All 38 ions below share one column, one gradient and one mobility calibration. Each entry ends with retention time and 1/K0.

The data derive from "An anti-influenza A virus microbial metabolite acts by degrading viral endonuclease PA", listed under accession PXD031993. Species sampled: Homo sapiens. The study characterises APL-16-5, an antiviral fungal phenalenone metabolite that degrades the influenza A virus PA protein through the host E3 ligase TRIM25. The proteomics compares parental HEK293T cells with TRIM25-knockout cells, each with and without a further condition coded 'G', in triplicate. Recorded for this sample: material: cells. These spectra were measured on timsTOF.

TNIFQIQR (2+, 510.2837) RT 39.1 min; 1/K0 = 0.847
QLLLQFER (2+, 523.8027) RT 52.3 min; 1/K0 = 0.886
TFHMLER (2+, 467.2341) RT 20.7 min; 1/K0 = 0.830
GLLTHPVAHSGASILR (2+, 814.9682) RT 29.0 min; 1/K0 = 1.117
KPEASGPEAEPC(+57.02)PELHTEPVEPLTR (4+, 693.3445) RT 34.4 min; 1/K0 = 0.975
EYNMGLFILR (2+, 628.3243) RT 74.8 min; 1/K0 = 0.958
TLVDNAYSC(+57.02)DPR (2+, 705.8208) RT 24.2 min; 1/K0 = 1.005
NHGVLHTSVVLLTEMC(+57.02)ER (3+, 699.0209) RT 50.3 min; 1/K0 = 0.905
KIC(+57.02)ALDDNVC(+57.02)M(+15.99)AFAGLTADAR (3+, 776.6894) RT 62.6 min; 1/K0 = 0.932
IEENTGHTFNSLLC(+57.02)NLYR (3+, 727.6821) RT 61.5 min; 1/K0 = 0.908
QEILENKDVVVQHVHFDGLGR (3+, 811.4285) RT 44.5 min; 1/K0 = 1.040
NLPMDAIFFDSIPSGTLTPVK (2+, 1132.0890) RT 86.7 min; 1/K0 = 1.274
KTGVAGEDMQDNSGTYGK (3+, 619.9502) RT 10.5 min; 1/K0 = 0.847
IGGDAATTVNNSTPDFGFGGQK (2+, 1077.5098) RT 46.4 min; 1/K0 = 1.197
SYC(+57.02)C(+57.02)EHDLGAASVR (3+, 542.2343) RT 16.7 min; 1/K0 = 0.836
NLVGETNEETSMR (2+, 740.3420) RT 22.5 min; 1/K0 = 1.007
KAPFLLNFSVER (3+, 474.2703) RT 59.2 min; 1/K0 = 0.804
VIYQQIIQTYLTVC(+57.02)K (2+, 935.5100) RT 79.9 min; 1/K0 = 1.161
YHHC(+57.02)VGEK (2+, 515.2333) RT 1.1 min; 1/K0 = 0.825
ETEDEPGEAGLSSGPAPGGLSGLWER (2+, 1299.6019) RT 64.6 min; 1/K0 = 1.306
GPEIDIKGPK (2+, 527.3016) RT 24.0 min; 1/K0 = 0.881
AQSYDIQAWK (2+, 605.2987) RT 36.4 min; 1/K0 = 0.913
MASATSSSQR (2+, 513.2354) RT 6.7 min; 1/K0 = 0.838
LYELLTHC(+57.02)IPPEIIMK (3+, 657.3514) RT 71.7 min; 1/K0 = 0.872
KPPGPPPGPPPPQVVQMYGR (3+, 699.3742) RT 41.1 min; 1/K0 = 0.877
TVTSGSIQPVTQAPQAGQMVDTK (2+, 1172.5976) RT 38.4 min; 1/K0 = 1.272
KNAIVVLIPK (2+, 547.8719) RT 40.1 min; 1/K0 = 0.908
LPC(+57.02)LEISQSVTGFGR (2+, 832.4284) RT 64.1 min; 1/K0 = 1.067
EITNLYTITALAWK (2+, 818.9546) RT 81.2 min; 1/K0 = 1.132
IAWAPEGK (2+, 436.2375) RT 26.0 min; 1/K0 = 0.779
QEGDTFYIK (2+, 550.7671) RT 30.4 min; 1/K0 = 0.882
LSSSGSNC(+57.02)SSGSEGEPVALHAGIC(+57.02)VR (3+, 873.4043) RT 35.4 min; 1/K0 = 1.108
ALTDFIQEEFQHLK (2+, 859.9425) RT 79.4 min; 1/K0 = 1.161
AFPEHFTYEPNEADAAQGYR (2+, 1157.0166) RT 42.1 min; 1/K0 = 1.262
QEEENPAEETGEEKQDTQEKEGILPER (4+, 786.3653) RT 23.6 min; 1/K0 = 1.007
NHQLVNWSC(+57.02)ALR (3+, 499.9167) RT 39.8 min; 1/K0 = 0.797
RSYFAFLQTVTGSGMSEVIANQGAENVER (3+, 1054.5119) RT 77.8 min; 1/K0 = 1.058
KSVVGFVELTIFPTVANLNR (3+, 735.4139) RT 82.7 min; 1/K0 = 0.899